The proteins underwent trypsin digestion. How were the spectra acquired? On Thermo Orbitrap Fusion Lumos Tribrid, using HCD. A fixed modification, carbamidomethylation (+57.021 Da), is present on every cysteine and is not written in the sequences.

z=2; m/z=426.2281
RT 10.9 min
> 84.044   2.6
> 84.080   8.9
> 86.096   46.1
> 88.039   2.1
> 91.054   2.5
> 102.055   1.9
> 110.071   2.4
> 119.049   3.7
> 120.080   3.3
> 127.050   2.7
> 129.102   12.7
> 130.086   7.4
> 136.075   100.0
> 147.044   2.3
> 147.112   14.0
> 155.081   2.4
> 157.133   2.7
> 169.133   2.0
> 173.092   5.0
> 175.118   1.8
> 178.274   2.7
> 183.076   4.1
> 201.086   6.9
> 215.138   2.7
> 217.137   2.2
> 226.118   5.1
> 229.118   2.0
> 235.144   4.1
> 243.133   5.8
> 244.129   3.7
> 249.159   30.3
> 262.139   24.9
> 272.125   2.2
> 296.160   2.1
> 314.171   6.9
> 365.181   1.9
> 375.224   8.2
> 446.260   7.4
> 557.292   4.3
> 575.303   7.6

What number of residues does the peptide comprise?
Its length is 7 residues.

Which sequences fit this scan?
YIEALDK [99%]

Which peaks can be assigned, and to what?
E-H2O immonium 84.044, K-NH3 immonium 84.080, L/I immonium 86.096, D immonium 88.039, E immonium 102.055, y1-H2O 129.102, y1-NH3 130.086, Y immonium 136.075, y1 147.112, int(EA-CO) 173.092, int(EA-H2O) 183.076, int(EA) 201.086, int(IE-CO) 215.138, int(LD) 229.118, int(IE) 243.133, y2-H2O 244.129, a2 249.159, y2 262.139, int(IEA-H2O) 296.160, int(IEA) 314.171, y3 375.224, y4 446.260, y5-H2O 557.292, y5 575.303

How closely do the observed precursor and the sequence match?
From the calculated m/z, 426.2291, an error of -2.3 ppm follows.

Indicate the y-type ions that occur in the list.
y1, y2, y3, y4 and y5.

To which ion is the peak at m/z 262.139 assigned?
The signal at m/z 262.139 is annotated y2: the last 2 residues (DK), charge 1+.